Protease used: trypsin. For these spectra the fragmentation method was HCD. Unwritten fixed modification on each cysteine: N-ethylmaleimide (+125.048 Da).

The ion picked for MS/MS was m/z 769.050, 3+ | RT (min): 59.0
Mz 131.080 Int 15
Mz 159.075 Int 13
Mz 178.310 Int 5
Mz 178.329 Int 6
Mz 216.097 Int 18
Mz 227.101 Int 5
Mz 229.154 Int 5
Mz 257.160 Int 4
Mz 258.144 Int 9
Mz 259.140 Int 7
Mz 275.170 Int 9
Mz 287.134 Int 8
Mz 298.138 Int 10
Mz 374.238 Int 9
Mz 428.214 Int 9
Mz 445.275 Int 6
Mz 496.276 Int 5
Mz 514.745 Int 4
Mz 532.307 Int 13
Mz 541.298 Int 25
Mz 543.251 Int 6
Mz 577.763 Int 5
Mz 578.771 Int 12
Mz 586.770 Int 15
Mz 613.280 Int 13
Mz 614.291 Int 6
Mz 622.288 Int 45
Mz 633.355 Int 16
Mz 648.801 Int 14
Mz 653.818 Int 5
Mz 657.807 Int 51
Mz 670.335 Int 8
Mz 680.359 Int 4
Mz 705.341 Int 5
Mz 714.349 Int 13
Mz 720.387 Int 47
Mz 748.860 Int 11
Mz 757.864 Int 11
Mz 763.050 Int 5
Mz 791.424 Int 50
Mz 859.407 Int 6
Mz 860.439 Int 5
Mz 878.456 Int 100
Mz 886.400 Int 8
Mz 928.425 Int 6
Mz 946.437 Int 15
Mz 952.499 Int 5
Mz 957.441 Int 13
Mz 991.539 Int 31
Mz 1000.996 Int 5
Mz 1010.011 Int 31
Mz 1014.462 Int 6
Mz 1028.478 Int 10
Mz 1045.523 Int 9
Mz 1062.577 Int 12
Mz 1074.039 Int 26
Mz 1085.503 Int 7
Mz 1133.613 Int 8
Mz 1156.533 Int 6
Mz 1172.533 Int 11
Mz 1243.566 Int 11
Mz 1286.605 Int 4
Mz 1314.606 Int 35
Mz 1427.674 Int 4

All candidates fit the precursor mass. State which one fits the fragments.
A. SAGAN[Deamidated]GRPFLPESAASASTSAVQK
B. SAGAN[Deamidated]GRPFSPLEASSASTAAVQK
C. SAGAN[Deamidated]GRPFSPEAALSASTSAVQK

C, peptide SAGAN[Deamidated]GRPFSPEAALSASTSAVQK. Matched b and y ions by option: 19 for A, 13 for B and 31 for C.

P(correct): 95%
Identified fragments:
275.170	y2
374.238	y3
445.275	y4
532.307	y5
633.355	y6
720.387	y7
791.424	y8
878.456	y9
991.539	y10
496.276	y10^2
1062.577	y11
1133.613	y12
680.359	y14^2
952.499	y19^2
1010.011	y20^2
1045.523	y21^2
1074.039	y22^2
159.075	b2
216.097	b3
287.134	b4
859.407	b9
946.437	b10
1172.533	b12
586.770	b12^2
1243.566	b13
622.288	b13^2
1314.606	b14
657.807	b14^2
1427.674	b15
714.349	b15^2
757.864	b16^2
257.160	y2-H2O
258.144	y2-NH3
860.439	y9-H2O
1000.996	y20-H2O^2
928.425	b10-H2O
577.763	b12-H2O^2
613.280	b13-H2O^2
648.801	b14-H2O^2
705.341	b15-H2O^2
748.860	b16-H2O^2
957.441	b21-H2O^2
131.080	a2
259.140	a4
1286.605	a14
763.050	precursor-H2O^3
227.101	PE internal
298.138	PEA internal